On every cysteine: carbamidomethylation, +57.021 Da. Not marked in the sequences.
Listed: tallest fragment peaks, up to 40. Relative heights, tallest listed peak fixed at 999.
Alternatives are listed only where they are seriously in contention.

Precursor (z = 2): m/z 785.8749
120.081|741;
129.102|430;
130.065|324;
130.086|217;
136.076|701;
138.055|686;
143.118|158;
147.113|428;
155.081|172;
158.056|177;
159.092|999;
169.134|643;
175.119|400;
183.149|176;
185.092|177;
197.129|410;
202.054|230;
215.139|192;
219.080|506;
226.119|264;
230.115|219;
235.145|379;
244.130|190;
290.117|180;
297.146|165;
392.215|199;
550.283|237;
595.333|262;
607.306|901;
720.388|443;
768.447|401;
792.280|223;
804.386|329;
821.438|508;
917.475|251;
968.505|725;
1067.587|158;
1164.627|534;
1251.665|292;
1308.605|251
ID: YVDFEISVENEAR
P(correct): 0.90
Not ruled out: n/a
Mods: none; Molecular formula: C69H103N17O25; Precursor mass error: +2.6 ppm; Share of listed intensity explained: 21%; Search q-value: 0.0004; Residues whose order the peaks leave open: Y1-V2, D3-E5, S7-A12
Assignments: 120.081 (immonium F), 136.076 (immonium Y), 175.119 (y1), 235.145 (a2), 804.386 (y7), 917.475 (y8), 1308.605 (y11)

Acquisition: This one is from Sporothrix sp. EVs lyophilized, bead-lysed in 8 M urea, reduced (DTT), alkylated (iodoacetamide), trypsin-digested, stage-tip desalted; nanoLC C18 90-min gradient on Orbitrap Exploris 480, DDA with HCD. enzyme=trypsin. Acquisition details: instrument Orbitrap Exploris 480, fragmentation HCD.